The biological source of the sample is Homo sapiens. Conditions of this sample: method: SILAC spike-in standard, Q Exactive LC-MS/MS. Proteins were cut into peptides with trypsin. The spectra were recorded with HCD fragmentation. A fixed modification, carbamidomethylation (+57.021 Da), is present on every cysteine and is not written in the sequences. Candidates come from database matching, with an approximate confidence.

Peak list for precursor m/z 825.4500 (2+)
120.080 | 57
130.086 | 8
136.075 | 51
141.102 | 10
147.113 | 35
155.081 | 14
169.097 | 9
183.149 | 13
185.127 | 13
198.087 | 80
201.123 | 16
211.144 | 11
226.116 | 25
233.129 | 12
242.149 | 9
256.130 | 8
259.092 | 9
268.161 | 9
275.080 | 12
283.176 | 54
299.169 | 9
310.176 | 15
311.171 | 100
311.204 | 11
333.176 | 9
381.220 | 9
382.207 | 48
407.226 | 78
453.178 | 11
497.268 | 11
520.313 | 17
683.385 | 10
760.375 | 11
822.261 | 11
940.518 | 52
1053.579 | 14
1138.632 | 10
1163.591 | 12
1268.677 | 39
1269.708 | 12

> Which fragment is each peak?
- 147.113: y1 +K
- 310.176: y2 +Y
- 407.226: y3 +P
- 520.313: y4 +L
- 940.518: y8
- 1268.677: y11 +SQI
- 198.087: b2 +(carb)-GP
- 311.171: b3 +L
- 382.207: b4 +A
- 130.086: y1-NH3
- 283.176: a3
- 183.149: internal-PL-CO
- 185.127: internal-LA
- 201.123: internal-IS
- 211.144: internal-PL
- 242.149: internal-QI
- 497.268: internal-PLASQ
- 136.075: imm. Y

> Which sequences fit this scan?
(carb)-GPLASQISGLYLPYK
Confidence in the match: 99%